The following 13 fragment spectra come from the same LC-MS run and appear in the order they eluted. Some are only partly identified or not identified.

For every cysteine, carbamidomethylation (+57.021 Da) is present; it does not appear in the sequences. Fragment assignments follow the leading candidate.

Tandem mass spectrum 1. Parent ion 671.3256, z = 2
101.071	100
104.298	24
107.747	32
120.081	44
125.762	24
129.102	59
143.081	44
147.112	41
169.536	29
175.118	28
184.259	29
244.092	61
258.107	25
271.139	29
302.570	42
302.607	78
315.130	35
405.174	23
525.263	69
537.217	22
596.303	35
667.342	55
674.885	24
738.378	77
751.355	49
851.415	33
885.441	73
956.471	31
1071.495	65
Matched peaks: y1 (147.112); y4 (525.263); y5 (596.303); y6 (667.342); y7 (738.378); y8 (885.441); y9 (956.471); y10 (1071.495); b2 (143.081); b3 (271.139); y1-H2O (129.102); internal QD (244.092); internal AQD (315.130); internal DAFA (405.174); Q immonium (101.071); F immonium (120.081)
Possible sequences:
- AAQDAFAAASYQK - 0.99
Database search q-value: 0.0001
Protein: acetyl-CoA C-acyltransferase (ASPBRDRAFT_153816, A0A1L9UH23)
Species: Aspergillus brasiliensis

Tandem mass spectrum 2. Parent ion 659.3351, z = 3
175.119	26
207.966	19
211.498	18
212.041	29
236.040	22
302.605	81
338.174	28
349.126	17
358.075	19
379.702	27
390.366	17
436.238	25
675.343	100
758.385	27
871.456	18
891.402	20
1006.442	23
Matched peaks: y1 (175.119); y7 (675.343); y7(2+) (338.174); y9 (891.402); y10 (1006.442); b7 (758.385); b7(2+) (379.702); b8(2+) (436.238)
Possible sequences:
- HLHEALGLVDTDPSATSGR - 0.90
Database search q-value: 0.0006
Protein: PH domain-containing protein (ASPBRDRAFT_53404, A0A1L9UNP8)
Species: Aspergillus brasiliensis

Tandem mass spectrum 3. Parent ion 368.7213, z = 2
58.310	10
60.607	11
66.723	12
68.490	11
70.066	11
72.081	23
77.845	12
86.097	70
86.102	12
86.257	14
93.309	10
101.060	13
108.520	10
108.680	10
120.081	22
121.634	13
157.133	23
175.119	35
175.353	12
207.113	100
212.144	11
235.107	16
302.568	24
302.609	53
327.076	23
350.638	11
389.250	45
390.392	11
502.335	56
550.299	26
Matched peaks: y4 (389.250); y5 (502.335); b2 (235.107); a2 (207.113); L/I immonium (86.097); F immonium (120.081)
Possible sequences:
- SFLGKGK - 0.75
- anything else - 0.25

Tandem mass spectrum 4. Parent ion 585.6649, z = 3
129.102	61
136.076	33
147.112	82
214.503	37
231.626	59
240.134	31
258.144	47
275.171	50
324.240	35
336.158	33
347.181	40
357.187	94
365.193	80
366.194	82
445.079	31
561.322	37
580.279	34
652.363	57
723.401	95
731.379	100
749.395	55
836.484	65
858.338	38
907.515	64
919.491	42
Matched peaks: y1 (147.112); y2 (275.171); y5 (652.363); y6 (723.401); y7 (836.484); y8 (907.515); b3 (365.193); b4(2+) (231.626); b7 (749.395); b9 (919.491); y1-H2O (129.102); y2-NH3 (258.144); b3-H2O (347.181); b7-H2O (731.379); b7-H2O(2+) (366.194); Y immonium (136.076)
Possible sequences:
- HQVPVTSVALAYTLQK - 0.99
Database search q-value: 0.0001
Protein: NADP-dependent oxidoreductase domain-containing protein (ASPBRDRAFT_36649, A0A1L9V0E0)
Species: Aspergillus brasiliensis

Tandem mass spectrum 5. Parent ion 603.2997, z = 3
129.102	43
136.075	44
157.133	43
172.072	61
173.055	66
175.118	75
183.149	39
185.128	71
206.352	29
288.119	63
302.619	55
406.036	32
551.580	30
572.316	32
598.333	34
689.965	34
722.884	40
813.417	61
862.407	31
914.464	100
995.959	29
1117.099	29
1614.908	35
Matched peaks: y1 (175.118); y4 (598.333); y6 (813.417); y7 (914.464); b2 (173.055); Y immonium (136.075)
Possible sequences:
- DGQPIM[Oxidation]HVTSQFLYR - 0.90
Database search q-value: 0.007
Protein: Fatty acid synthase subunit beta (ASPBRDRAFT_194025, A0A1L9UV02)
Species: Aspergillus brasiliensis

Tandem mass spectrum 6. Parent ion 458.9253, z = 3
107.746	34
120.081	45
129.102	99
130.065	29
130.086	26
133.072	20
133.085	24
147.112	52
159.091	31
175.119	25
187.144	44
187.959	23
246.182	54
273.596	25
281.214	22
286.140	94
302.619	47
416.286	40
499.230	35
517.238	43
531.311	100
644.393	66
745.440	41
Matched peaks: y1 (147.112); y2 (246.182); y4 (416.286); y5 (531.311); y6 (644.393); y7 (745.440); b4 (517.238); y1-H2O (129.102); y1-NH3 (130.086); b4-H2O (499.230); internal LDG (286.140); W immonium (159.091)
Possible sequences:
- DKWSLTLDGLVK - 0.99
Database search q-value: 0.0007
Protein: Oxidoreductase molybdopterin-binding domain-containing protein (ASPBRDRAFT_173972, A0A1L9UNY7)
Species: Aspergillus brasiliensis

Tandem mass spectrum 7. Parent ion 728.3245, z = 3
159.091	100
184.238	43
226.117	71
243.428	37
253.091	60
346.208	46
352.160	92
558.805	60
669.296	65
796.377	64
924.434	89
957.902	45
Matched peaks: y3 (346.208); y7 (796.377); y8 (924.434); b2 (253.091); b3 (352.160); b6 (669.296); W immonium (159.091)
Possible sequences:
- DHVPGYWCLMQSYEAAQK - 0.90
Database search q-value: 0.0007
Protein: Isochorismatase-like domain-containing protein (ASPBRDRAFT_66469, A0A1L9UFA3)
Species: Aspergillus brasiliensis

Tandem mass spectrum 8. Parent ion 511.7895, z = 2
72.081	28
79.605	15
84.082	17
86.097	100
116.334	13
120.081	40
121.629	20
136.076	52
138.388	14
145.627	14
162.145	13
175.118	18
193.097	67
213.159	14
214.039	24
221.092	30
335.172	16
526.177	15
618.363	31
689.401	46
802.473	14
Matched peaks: y3 (335.172); y6 (618.363); y7 (689.401); y8 (802.473); b2 (221.092); a2 (193.097); K-NH3 immonium (84.082); L/I immonium (86.097); Y immonium (136.076)
Possible sequences:
- GYLAGLLGMK - 0.90
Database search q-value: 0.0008
Protein: Cytochrome b5 heme-binding domain-containing protein (ASPBRDRAFT_126574, A0A1L9UHI3)
Species: Aspergillus brasiliensis

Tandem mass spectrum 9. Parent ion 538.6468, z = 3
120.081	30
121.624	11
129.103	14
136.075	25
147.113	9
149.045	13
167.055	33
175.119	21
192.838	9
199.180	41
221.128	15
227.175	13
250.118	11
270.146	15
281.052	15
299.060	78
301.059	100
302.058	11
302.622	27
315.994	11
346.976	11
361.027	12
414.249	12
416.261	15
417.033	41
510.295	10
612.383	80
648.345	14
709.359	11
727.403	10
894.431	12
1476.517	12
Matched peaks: y1 (175.119); y3 (416.261); y5 (612.383); y6 (727.403); b2 (227.175); a2 (199.180)
Possible sequences:
- LLTSVILM[Oxidation]DPVIQR - 0.90
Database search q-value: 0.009
Protein: AB hydrolase-1 domain-containing protein (ASPBRDRAFT_49388, A0A1L9U2L4)
Species: Aspergillus brasiliensis

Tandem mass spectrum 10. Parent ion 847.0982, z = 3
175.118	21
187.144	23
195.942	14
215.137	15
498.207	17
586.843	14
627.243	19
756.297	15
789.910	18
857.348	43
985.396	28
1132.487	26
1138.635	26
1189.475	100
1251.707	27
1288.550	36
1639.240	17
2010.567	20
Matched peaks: y1 (175.118); y3 (498.207); y4 (627.243); y5 (756.297); y6 (857.348); y7 (985.396); y8 (1132.487); y9 (1189.475); y10 (1288.550); b11 (1138.635); b12 (1251.707)
Possible sequences:
- KELLEGILGANLVGFQTEEYCR - 0.90
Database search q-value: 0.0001
Protein: Uncharacterized protein (ASPBRDRAFT_48613, A0A1L9U4S3)
Species: Aspergillus brasiliensis

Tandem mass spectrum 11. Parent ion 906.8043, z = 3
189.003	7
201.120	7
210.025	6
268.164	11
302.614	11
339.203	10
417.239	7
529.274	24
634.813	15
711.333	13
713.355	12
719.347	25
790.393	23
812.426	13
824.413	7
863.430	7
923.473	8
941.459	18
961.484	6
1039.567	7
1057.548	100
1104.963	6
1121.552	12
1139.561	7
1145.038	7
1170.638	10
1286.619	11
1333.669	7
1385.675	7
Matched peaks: y7 (719.347); y8 (790.393); y11 (1057.548); y11(2+) (529.274); y12 (1170.638); y13 (1333.669); b8 (713.355); b9 (812.426); b10 (941.459); b12 (1139.561); b13 (1286.619); b14 (1385.675); b10-H2O (923.473); b12-H2O (1121.552); internal IS (201.120); internal LPG (268.164); internal PGIA (339.203)
Possible sequences:
- AAQGQSGIVEPTFVYLPGIAGGEEISK - 0.90
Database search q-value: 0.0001
Protein: malate dehydrogenase (ASPBRDRAFT_67945, A0A1L9UC22)
Species: Aspergillus brasiliensis

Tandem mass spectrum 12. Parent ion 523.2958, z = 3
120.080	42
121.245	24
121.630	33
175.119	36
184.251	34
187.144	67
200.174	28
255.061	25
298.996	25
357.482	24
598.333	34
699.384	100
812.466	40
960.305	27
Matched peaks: y1 (175.119); y4 (598.333); y5 (699.384); y6 (812.466); a2 (187.144); F immonium (120.080)
Possible sequences:
- TLEPTTILTYLFR - 0.90
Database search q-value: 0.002
Protein: arginine--tRNA ligase (ASPBRDRAFT_26772, A0A1L9UXA7)
Species: Aspergillus brasiliensis

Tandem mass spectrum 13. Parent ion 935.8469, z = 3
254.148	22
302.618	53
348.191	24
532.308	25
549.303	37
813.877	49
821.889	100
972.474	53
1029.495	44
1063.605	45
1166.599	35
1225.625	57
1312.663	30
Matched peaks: y5 (549.303); y8 (972.474); y9 (1029.495); y11 (1225.625); y12 (1312.663); b12 (1063.605); b3-H2O (254.148)
Possible sequences:
- TLGVGPPGSALLFVIASPVGPYYPTGFK - 0.60
- anything else - 0.40

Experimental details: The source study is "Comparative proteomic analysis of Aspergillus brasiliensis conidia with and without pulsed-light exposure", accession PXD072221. The sample was prepared from Aspergillus brasiliensis CBS 101740. Shotgun proteomics compared Aspergillus brasiliensis conidia exposed to a high-fluence pulsed-light treatment (xenon lamp) with untreated conidia, to assess molecular alterations such as oxidative damage. Four biological replicates per condition, label-free. The sample: strain: CBS 101740; material: conidia; treatment: untreated control; dose: 0 J/cm2. Proteins were subjected to digestion with trypsin. Mass spectrometer used: Q Exactive HF.